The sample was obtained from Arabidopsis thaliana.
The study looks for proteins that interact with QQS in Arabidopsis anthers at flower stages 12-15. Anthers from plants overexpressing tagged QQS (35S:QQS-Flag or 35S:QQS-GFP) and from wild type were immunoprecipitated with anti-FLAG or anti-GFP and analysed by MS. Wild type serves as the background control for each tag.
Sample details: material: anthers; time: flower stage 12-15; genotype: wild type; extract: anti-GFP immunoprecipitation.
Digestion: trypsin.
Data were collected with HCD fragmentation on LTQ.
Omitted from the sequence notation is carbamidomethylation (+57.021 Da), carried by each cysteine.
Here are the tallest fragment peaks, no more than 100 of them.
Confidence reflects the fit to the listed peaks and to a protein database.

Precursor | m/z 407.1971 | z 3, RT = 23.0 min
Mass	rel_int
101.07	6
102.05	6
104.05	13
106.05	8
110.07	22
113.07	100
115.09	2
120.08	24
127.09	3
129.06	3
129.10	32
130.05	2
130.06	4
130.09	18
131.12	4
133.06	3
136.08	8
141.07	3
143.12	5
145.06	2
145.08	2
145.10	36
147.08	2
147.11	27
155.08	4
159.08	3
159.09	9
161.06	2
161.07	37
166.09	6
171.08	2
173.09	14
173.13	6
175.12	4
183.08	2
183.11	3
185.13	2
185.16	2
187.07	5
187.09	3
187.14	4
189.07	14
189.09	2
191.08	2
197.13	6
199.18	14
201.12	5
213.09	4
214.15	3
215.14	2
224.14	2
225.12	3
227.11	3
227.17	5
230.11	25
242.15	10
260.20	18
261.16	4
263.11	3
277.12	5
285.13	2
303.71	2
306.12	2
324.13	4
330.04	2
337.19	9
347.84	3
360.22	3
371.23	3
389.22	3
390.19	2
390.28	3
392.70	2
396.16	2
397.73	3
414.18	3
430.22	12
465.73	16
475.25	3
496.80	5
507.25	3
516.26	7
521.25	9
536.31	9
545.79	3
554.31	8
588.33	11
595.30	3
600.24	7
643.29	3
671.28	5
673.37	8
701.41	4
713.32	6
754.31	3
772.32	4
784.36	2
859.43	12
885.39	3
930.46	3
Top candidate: GMTAGEHFELK - 0.99
PTMs: none
Theoretical neutral mass: 1218.5703 Da
Error: -0.7 ppm
Intensity explained: 43%
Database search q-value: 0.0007
Precursor neutral mass: 1218.569 Da
What each peak is: 102.05 Imm-E, 104.05 Imm-M, 110.07 Imm-H, 120.08 Imm-F, 129.10 y1-H2O+, 130.09 y1-NH3+, 147.11 y1+, 161.07 a2+, 189.07 b2+, 230.11 int. TAG, 260.20 y2+, 306.12 int. GEH-H2O, 324.13 int. GEH, 337.19 y5++, 371.23 y3-H2O+, 392.70 y6-H2O++, 396.16 int. EHF-H2O, 414.18 int. EHF, 430.22 y7++, 465.73 y8++, 507.25 y9-H2O++, 516.26 y9++, 536.31 y4+, 673.37 y5+, 859.43 y7+, 930.46 y8+